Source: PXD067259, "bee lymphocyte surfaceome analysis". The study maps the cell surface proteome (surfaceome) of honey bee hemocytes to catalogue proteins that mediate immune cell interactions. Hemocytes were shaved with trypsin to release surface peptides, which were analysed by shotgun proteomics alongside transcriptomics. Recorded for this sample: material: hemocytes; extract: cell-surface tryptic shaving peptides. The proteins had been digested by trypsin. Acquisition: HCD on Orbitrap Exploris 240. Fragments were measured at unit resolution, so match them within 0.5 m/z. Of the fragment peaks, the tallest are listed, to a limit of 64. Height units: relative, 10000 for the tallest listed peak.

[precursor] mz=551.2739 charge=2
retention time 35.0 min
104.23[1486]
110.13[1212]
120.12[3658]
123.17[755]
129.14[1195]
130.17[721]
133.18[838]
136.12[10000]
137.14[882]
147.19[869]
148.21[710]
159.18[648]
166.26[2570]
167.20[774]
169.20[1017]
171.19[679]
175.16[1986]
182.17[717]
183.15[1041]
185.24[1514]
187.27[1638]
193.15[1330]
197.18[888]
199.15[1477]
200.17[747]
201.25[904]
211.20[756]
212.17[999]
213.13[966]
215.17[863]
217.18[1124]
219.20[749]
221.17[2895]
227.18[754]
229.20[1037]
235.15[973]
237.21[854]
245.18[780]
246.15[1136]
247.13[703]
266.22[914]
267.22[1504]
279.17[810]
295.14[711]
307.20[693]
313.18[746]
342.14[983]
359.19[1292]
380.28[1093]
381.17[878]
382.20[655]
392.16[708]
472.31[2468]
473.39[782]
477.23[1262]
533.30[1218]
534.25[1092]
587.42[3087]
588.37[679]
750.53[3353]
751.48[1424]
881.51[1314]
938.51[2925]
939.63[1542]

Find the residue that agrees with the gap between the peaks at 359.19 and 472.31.
They sit 113.12 apart, and that matches leucine or isoleucine (L/I) (residue mass 113.08).

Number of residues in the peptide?
A total of 9 residues.

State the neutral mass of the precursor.
1100.533 Da, from (m/z − 1.00728) × 2.

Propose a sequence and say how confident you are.
YGMYDILAR
Assignment confidence: very high, 99%

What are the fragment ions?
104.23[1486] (imm(M))
110.13[1212] (?)
120.12[3658] (?)
123.17[755] (?)
129.14[1195] (?)
130.17[721] (?)
133.18[838] (?)
136.12[10000] (?)
137.14[882] (?)
147.19[869] (?)
148.21[710] (?)
159.18[648] (?)
166.26[2570] (?)
167.20[774] (?)
169.20[1017] (?)
171.19[679] (?)
175.16[1986] (y1)
182.17[717] (?)
183.15[1041] (?)
185.24[1514] (?)
187.27[1638] (?)
193.15[1330] (a2)
197.18[888] (?)
199.15[1477] (?)
200.17[747] (?)
201.25[904] (?)
211.20[756] (?)
212.17[999] (?)
213.13[966] (?)
215.17[863] (?)
217.18[1124] (?)
219.20[749] (?)
221.17[2895] (b2)
227.18[754] (?)
229.20[1037] (y2-NH3)
235.15[973] (?)
237.21[854] (?)
245.18[780] (?)
246.15[1136] (y2)
247.13[703] (?)
266.22[914] (?)
267.22[1504] (?)
279.17[810] (?)
295.14[711] (?)
307.20[693] (?)
313.18[746] (?)
342.14[983] (?)
359.19[1292] (y3)
380.28[1093] (?)
381.17[878] (?)
382.20[655] (?)
392.16[708] (?)
472.31[2468] (y4)
473.39[782] (y4 iso1)
477.23[1262] (?)
533.30[1218] (?)
534.25[1092] (?)
587.42[3087] (y5)
588.37[679] (y5 iso1)
750.53[3353] (y6)
751.48[1424] (y6 iso1)
881.51[1314] (y7)
938.51[2925] (y8)
939.63[1542] (y8 iso1)

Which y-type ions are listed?
y1, y2, y3, y4, y5, y6, y7 and y8.

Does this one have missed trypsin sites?
It has none.

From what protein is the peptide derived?
Hexamerin 70c (Hex70c, A0A8U1C2Y4), residues 380 to 388.

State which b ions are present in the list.
b2.